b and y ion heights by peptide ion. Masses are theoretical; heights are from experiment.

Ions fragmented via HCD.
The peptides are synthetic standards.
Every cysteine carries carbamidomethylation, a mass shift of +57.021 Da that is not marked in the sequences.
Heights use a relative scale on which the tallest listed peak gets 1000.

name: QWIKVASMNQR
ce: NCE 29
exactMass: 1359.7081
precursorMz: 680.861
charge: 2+
mz_values: [175.1190,315.1452,417.2205,428.2292,467.2504,523.7924,548.2609,616.8320,635.2930,655.3926,706.3301,805.3985,933.4935,1046.5775]
intensity_values: [102,408,41,163,245,61,41,102,306,41,1000,939,755,469]
assignment: ["y1","b2","y3","b3","y8^2+","y9^2+","y4","y10^2+","y5","b5","y6","y7","y8","y9"]

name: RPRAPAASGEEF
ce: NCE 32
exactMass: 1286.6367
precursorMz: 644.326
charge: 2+
mz_values: [166.0863,254.1611,295.1288,325.1983,360.7168,404.2328,410.2623,424.1714,432.7436,481.2994,497.2649,561.7861,568.2249,807.3519,864.4799,878.3890,993.5225,1034.4901,1122.5651,1131.5430]
intensity_values: [220,220,70,40,80,80,90,30,90,50,710,1000,40,150,30,80,70,230,30,290]
assignment: ["y1","b2","y2","b6^2+","b7^2+","b8^2+","b3","y3","b9^2+","b4","b10^2+","b11^2+","y5","y8","b9","y9","b10","y10","b11","y11"]

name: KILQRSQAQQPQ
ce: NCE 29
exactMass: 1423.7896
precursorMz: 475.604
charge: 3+
mz_values: [147.0764,242.1863,244.1292,427.7640,463.2825,527.3118,591.3411,639.8675,699.3420,925.5578,1053.6163]
intensity_values: [210,20,930,40,130,420,1000,70,20,20,50]
assignment: ["y1","b2","y2","b7^2+","b8^2+","b9^2+","b10^2+","b11^2+","y6","b8","b9"]

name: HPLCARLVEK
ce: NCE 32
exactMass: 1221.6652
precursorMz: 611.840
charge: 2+
mz_values: [147.1128,235.1190,276.1554,348.2030,438.2420,474.2658,488.3079,494.7841,538.7871,543.3104,644.4090,715.4461,848.4559,875.4767,947.5244,988.5608,1085.6135]
intensity_values: [140,570,60,20,30,30,20,40,470,1000,20,30,20,290,30,420,590]
assignment: ["y1","b2","y2","b3","y7^2+","b8^2+","y4","y8^2+","b9^2+","y9^2+","y5","y6","b7","y7","b8","y8","y9"]

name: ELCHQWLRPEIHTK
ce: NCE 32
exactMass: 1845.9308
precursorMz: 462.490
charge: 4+
mz_values: [147.1128,193.1133,248.1605,249.6554,362.7030,385.2194,440.7536,482.2651,497.2956,498.3035,535.6086,562.2769,567.6157,573.3033,590.3353,610.8033,627.3461,654.3646,724.3988,1220.5994]
intensity_values: [545,182,636,303,61,364,151,667,636,273,1000,61,151,121,485,151,61,545,212,61]
assignment: ["y1","y3^2+","y2","y4^2+","y6^2+","y3","y7^2+","y11^3+","y8^2+","y4","y12^3+","b8^2+","b13^3+","y13^3+","y9^2+","b9^2+","y5","y10^2+","y6","b9"]

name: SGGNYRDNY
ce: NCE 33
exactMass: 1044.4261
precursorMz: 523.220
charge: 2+
mz_values: [145.0608,182.0812,202.0822,296.1241,316.1252,451.1936,479.7043,567.2521,635.2896,730.3155,750.3165,844.3584,864.3595,901.3799,958.4013]
intensity_values: [800,410,250,50,130,40,20,490,110,790,240,460,480,1000,520]
assignment: ["b2","y1","b3","y2","b4","y7^2+","y8^2+","y4","b6","y5","b7","y6","b8","y7","y8"]

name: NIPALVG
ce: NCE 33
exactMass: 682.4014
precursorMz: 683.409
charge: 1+
mz_values: [175.1077,228.1343,288.1918,325.1870,396.2242,456.2816,509.3082,608.3766]
intensity_values: [70,330,140,80,380,1000,210,50]
assignment: ["y2","b2","y3","b3","b4","y5","b5","b6"]

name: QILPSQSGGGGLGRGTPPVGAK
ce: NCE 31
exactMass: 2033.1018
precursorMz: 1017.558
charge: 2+
mz_values: [147.1128,242.1499,275.1714,355.2340,471.2926,568.3453,791.9185,840.4448,896.9869,944.5054,953.5289,1109.6426,1223.6855,1280.7069,1367.7390,1466.7710,1495.7976,1582.8296,1679.8823]
intensity_values: [50,300,70,90,30,320,30,1000,450,40,50,40,40,80,100,90,30,40,330]
assignment: ["y1","b2","y3","b3","y5","y6","y18^2+","y19^2+","y20^2+","b21^2+","y21^2+","y12","y14","y15","y16","b16","y17","y18","y19"]

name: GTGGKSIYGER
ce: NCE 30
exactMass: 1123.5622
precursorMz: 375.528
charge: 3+
mz_values: [159.0764,175.1190,262.6268,304.1616,361.1830,401.2143,426.7323,455.2431,483.7538,488.2463,524.2463,601.3304,637.3304,724.3624,852.4574]
intensity_values: [270,300,40,80,900,60,110,60,390,90,1000,70,350,860,30]
assignment: ["b2","y1","y4^2+","y2","y3","b5","y7^2+","y8^2+","y9^2+","b6","y4","b7","y5","y6","y7"]

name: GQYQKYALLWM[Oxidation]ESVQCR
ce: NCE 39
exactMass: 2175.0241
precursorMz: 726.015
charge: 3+
mz_values: [175.1190,186.0873,335.1496,349.1506,463.2082,477.2092,533.2900,562.2766,605.3042,626.3297,649.3086,669.3207,768.3675,778.3512,839.4046,925.3866,952.4887,1065.5728,1111.4659]
intensity_values: [450,620,280,190,430,70,40,390,70,30,950,20,140,1000,250,260,260,130,100]
assignment: ["y1","b2","y2","b3","y3","b4","b9^2+","y4","b5","b10^2+","y5","y10^2+","b6","y6","b7","y7","b8","b9","y8"]

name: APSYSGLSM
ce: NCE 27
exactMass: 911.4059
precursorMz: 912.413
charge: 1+
mz_values: [169.0972,237.0903,256.1292,407.1959,419.1925,494.2279,506.2245,563.2460,657.2913,676.3301,744.3232,763.3621,841.3760]
intensity_values: [170,220,240,70,400,170,520,350,290,1000,70,530,470]
assignment: ["b2","y2","b3","y4","b4","y5","b5","b6","y6","b7","y7","b8","y8"]

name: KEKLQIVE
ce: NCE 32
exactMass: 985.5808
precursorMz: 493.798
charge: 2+
mz_values: [148.0604,247.1288,250.1656,258.1448,314.1949,360.2129,370.7369,386.2398,420.2711,488.2715,499.3239,627.3824,729.4505,740.4665,839.5349,858.4931]
intensity_values: [980,1000,20,140,90,30,410,160,160,30,190,560,90,760,150,110]
assignment: ["y1","y2","b4^2+","b2","b5^2+","y3","b6^2+","b3","b7^2+","y4","b4","b5","y6","b6","b7","y7"]

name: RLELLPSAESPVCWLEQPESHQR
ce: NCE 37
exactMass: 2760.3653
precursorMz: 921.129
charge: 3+
mz_values: [175.1190,264.1379,270.1924,303.1775,361.7316,377.1855,399.2350,440.2365,505.2875,512.3191,527.2685,548.8035,625.4032,646.8641,656.3110,722.4559,735.3331,753.3638,809.4880,833.3937,880.5251,881.4224,1009.5677,1010.4650,1096.5997,1123.5491,1125.5341,1193.6525,1292.7208,1309.6284,1452.7516,1469.6591,1568.7274,1638.8308,1665.7802,1880.9575]
intensity_values: [140,10,10,130,10,80,100,110,30,150,350,40,770,20,110,10,40,1000,120,20,160,310,340,490,400,310,30,20,160,180,120,130,20,10,30,20]
assignment: ["y1","y4^2+","b2","y2","b6^2+","y6^2+","b3","y3","b9^2+","b4","y4","b10^2+","b5","b12^2+","y5","b6","y11^2+","y6","b7","y13^2+","b8","y7","b9","y8","b10","y9","y19^2+","b11","b12","y10","b13","y11","y12","b14","y13","b16"]

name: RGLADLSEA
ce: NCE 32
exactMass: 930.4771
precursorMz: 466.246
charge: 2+
mz_values: [219.0975,257.1426,306.1296,327.2139,357.2007,398.2510,513.2780,626.3621,713.3940,842.4366]
intensity_values: [50,20,30,30,30,100,1000,390,380,140]
assignment: ["y2","b5^2+","y3","b3","b7^2+","b4","b5","b6","b7","b8"]